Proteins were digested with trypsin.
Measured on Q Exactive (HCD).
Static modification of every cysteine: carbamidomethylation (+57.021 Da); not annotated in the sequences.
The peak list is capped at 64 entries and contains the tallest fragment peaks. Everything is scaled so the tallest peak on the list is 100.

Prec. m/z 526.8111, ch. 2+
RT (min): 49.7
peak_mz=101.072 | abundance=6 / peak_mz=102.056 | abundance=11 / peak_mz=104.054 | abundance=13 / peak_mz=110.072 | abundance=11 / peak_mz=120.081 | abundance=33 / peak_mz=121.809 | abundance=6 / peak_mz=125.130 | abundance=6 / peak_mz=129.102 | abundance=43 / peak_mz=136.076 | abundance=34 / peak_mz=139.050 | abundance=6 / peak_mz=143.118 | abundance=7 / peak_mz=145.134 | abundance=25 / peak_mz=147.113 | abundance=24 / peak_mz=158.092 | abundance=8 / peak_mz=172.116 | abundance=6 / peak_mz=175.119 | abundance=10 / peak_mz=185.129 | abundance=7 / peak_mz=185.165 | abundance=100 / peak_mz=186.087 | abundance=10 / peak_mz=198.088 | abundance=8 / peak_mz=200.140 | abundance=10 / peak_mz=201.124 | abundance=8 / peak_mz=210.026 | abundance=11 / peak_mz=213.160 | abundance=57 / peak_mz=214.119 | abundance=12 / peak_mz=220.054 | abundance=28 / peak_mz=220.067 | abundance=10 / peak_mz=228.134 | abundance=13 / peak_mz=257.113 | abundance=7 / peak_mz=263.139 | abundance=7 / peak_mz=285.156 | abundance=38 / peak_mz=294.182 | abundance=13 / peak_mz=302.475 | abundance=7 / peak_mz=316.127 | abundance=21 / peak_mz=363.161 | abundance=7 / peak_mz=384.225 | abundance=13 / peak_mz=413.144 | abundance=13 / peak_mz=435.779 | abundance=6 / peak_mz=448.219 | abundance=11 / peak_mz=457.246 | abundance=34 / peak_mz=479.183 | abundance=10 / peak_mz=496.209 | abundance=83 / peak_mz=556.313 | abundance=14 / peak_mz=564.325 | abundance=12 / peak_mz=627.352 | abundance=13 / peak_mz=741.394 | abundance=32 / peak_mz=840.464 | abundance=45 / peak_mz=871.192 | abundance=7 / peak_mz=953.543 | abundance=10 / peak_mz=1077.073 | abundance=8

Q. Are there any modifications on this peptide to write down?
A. None to report.

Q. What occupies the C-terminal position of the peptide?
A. Lysine (K)

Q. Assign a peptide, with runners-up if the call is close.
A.
* VLVNAVYFK | 99%

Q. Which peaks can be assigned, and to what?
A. 147.11 y(1)+ | 294.18 y(2)+ | 457.25 y(3)+ | 556.31 y(4)+ | 627.35 y(5)+ | 741.39 y(6)+ | 840.46 y(7)+ | 953.54 y(8)+ | 213.16 b(2)+ | 129.10 y(1)-H2O+ | 185.17 a(2)+ | 158.09 int(NA-CO) | 186.09 int(NA) | 214.12 int(VN) | 263.14 int(VY) | 285.16 int(VNA) | 384.23 int(VNAV) | 448.22 int(NAVY) | 120.08 immonium F | 136.08 immonium Y

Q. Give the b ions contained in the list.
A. b2.

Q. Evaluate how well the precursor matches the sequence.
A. Theoretical m/z = 526.8106, thus error = +1.0 ppm.

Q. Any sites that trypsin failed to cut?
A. No site was missed.